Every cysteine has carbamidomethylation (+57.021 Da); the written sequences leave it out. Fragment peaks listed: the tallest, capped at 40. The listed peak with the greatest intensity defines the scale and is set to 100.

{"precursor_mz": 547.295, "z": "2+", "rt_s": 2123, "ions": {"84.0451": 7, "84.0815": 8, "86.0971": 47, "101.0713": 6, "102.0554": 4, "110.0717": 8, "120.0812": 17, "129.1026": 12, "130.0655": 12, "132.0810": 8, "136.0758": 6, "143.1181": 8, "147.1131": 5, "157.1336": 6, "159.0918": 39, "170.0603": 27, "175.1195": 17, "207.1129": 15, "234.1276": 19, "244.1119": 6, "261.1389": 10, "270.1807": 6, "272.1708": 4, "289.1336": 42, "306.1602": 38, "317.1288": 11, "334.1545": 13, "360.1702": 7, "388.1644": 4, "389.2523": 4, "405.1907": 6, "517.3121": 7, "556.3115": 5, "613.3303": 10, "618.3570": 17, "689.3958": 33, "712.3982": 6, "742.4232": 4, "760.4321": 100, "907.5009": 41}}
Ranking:
  WFAATQTLR (99%)
Mods: none
Chemical formula: C51H76N14O13
Calculated monoisotopic mass: 1092.5716 Da
Bond coverage: 7 of 8
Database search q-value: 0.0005
Stretches of unproven order: T7-L8
Peaks accounted for: 84.0451 -> imm Q-NH3; 86.0971 -> imm L/I; 101.0713 -> imm Q; 120.0812 -> imm F; 159.0918 -> imm W; 175.1195 -> y1; 306.1602 -> a2; 334.1545 -> b2; 389.2523 -> y3; 405.1907 -> b3; 517.3121 -> y4; 618.3570 -> y5; 689.3958 -> y6; 742.4232 -> y7-H2O; 760.4321 -> y7; 907.5009 -> y8
Probably co-isolated: GVLLVGPPGTGK, 2+, precursor 547.83. Ions: 147.1131 -> y1; 270.1807 -> b3; 556.3115 -> y6; 613.3303 -> y7; 712.3982 -> y8

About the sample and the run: Sample species: Burkholderia sp. H5.7(2011). Experimental condition: strain: SRS-46; genome: SAMN08567954; material: cells; treatment: untreated (no uranium); dose: 0 µM uranium; time: 1 day; medium: 4 M medium with 0.04% yeast extract. Digestion of the proteins employed trypsin. Instrument used: Q Exactive.